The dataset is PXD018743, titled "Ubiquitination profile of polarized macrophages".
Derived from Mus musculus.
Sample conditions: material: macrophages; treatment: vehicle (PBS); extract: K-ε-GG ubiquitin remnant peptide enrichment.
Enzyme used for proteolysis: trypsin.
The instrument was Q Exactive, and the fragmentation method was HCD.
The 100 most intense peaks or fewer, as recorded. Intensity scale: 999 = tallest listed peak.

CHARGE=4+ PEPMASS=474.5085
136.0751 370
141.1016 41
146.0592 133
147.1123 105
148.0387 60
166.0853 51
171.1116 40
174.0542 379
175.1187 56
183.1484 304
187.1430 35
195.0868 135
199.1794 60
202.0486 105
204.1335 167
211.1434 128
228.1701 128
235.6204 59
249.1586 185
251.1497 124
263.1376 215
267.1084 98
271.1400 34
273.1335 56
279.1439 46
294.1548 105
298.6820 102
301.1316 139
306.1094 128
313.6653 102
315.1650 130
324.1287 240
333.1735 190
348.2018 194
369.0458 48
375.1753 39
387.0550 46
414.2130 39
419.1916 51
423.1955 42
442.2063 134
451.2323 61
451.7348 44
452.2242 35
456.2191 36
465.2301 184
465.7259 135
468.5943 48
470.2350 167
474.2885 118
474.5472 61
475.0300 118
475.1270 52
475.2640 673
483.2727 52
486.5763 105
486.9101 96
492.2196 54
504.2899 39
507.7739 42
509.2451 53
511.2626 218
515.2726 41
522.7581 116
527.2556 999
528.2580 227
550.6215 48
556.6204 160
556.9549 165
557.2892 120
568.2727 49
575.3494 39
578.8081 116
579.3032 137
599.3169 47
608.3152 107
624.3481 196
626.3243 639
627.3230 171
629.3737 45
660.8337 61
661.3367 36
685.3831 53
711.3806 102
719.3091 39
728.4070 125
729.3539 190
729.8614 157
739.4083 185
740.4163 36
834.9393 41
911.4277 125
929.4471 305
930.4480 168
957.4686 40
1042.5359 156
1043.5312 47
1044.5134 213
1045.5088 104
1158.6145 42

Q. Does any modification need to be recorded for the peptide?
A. Yes. To report: dioxidation on W9.

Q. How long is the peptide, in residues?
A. 16 residues in total.

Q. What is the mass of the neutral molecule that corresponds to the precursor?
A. By the relation M = (m/z − 1.00728) × 4, M is 1894.005 Da.

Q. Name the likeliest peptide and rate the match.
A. VKPLHYISW[Dioxidation]LVGHEGK (confidence 0.90)

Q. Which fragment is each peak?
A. {"527.2556": "y5", "626.3243": "y6", "136.0751": "imm. Y", "324.1287": "internal-GHE", "528.2580": "y5 isotope", "511.2626": "internal-PLHY", "1044.5134": "y9", "624.3481": "internal-PLHYI", "348.2018": "internal-PLH", "729.3539": "y12++", "333.1735": "y3", "739.4083": "y7", "627.3230": "y6 isotope", "204.1335": "y2", "470.2350": "y4", "556.9549": "y14+++ isotope", "556.6204": "y14+++", "729.8614": "y12++ isotope", "579.3032": "y10++", "195.0868": "internal-GH", "315.1650": "y3-H2O", "211.1434": "b2-NH3", "306.1094": "internal-SW[Dioxidation]", "228.1701": "b2", "251.1497": "internal-LH", "557.2892": "y14+++ 2nd isotope", "522.7581": "y9++", "578.8081": "b9++", "608.3152": "y6-H2O", "486.5763": "y12+++", "147.1123": "y1", "294.1548": "internal-VGH", "1045.5088": "y9 isotope", "313.6653": "y6++", "711.3806": "internal-PLHYIS", "267.1084": "internal-HE", "486.9101": "y12+++ isotope", "660.8337": "y11++", "235.6204": "y4++", "509.2451": "y5-H2O", "419.1916": "internal-ISW[Dioxidation]", "599.3169": "y15+++", "423.1955": "internal-VGHE", "957.4686": "y8", "414.2130": "internal-LHY", "661.3367": "y11++ isotope", "740.4163": "y7 isotope", "452.2242": "y4-H2O"}

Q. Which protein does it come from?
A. Nardilysin (Nrdc, Q8BHG1), residues 466 to 481.

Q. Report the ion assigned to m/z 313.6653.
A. Assignment for m/z 313.6653: y6++, i.e. the last 6 residues (VGHEGK), charge 2+.